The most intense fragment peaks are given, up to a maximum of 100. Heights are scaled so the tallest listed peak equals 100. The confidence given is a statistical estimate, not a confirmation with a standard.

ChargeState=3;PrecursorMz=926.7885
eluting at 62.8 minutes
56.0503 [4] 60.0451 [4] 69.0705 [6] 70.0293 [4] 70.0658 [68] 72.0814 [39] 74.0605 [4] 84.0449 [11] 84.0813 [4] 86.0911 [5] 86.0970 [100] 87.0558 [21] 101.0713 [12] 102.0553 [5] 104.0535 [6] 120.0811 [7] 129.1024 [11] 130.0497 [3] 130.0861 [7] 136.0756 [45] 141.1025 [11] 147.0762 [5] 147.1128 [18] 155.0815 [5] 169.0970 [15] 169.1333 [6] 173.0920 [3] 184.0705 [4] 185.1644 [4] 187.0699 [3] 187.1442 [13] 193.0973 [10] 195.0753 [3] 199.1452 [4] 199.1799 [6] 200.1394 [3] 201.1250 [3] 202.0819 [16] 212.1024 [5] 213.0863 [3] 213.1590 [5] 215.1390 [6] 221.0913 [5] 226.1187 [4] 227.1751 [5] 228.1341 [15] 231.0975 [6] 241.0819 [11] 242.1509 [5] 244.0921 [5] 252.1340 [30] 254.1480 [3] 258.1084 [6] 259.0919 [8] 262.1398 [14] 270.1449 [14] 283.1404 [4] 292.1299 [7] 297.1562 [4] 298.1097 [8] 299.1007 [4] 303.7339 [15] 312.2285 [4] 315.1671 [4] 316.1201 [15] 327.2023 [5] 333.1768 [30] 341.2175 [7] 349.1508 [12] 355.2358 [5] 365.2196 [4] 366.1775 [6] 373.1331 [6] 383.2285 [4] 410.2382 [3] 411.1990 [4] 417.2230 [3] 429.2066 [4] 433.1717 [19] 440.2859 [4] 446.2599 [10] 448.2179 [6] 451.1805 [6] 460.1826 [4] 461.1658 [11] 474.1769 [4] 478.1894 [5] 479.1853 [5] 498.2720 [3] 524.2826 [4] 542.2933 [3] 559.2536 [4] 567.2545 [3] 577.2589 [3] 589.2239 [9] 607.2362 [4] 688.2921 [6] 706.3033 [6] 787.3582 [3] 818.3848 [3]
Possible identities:
1. EEGYQVVLINSNPATIMTDQEIADK (prob. 90%)
Modified residues: none
Precursor error: +0.3 ppm
Protein: Carbamoyl phosphate synthase large chain (carB, A0ABM9MYW1)
Location: 39-63
Organism: Fructobacillus tropaeoli
Observed mass: 2777.344 Da
Interpreted peaks:
imm(S): 60.0451
imm(P): 70.0658
imm(V): 72.0814
y1²⁺: 74.0605
imm(E-H2O): 84.0449
imm(K-NH3): 84.0813
imm(L/I): 86.0970
imm(N): 87.0558
imm(Q): 101.0713
a1: 102.0553
imm(M): 104.0535
y1-H2O: 129.1024
y1-NH3: 130.0861
imm(Y): 136.0756
internal PA-CO: 141.1025
y1: 147.1128
internal AT-H2O: 155.0815
internal PA: 169.0970
internal AT: 173.0920
internal NS-H2O: 184.0705
internal VL-CO: 185.1644
internal EG: 187.0699
internal TI-CO: 187.1442
internal GY-CO: 193.0973
internal VV: 199.1452
internal LI-CO: 199.1799
internal QV-CO: 200.1394
internal NS: 202.0819
internal NP: 212.1024
internal VL: 213.1590
internal TI: 215.1390
internal GY: 221.0913
internal LI: 227.1751
internal QV: 228.1341
a2: 231.0975
b2-H2O: 241.0819
internal DQ: 244.0921
internal PAT-H2O: 252.1340
internal QE: 258.1084
b2: 259.0919
y2: 262.1398
internal PAT: 270.1449
internal NPA: 283.1404
internal YQ: 292.1299
internal VVL: 312.2285
y3-H2O: 315.1671
internal QVV: 327.2023
y3: 333.1768
internal LIN: 341.2175
internal GYQ: 349.1508
internal DQE: 373.1331
internal PATI: 383.2285
internal INSN: 429.2066
internal QVVL: 440.2859
y4: 446.2599
internal GYQV: 448.2179
a4: 451.1805
b4-H2O: 461.1658
b4: 479.1853
b5-H2O: 589.2239
b5: 607.2362
b6-H2O: 688.2921
b6: 706.3033
b7-H2O: 787.3582
y7: 818.3848

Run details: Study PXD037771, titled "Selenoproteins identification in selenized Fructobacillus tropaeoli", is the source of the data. Sample: Fructobacillus tropaeoli. Sample details: strain: CRL 2034; material: cell-free extract; medium: MRSf; time: 24 h growth; extract: size-exclusion chromatography selenium peak fraction, trypsin digest. Proteins were subjected to digestion with trypsin. The instrument was Q Exactive HF, and the fragmentation method was HCD.